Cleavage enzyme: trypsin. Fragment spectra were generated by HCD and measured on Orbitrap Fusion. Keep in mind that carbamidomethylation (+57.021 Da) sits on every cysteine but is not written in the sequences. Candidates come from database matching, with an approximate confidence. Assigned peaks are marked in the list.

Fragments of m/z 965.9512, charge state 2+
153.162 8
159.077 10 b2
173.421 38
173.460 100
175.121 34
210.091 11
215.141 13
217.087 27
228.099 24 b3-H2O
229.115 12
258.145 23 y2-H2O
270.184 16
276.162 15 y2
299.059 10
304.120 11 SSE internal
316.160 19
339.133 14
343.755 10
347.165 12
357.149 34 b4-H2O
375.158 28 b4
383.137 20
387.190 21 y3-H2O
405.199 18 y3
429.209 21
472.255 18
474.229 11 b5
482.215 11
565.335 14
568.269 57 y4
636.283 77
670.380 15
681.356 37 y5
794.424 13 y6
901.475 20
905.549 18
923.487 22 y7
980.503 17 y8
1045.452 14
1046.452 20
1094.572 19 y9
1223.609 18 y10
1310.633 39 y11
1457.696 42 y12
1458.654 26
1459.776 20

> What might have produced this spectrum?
{"ASSEVFSENGELLYEEK": "99%"}

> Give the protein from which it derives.
MORN repeat protein (HMPREF0397_2085, D5RFV0), residues 84 to 100.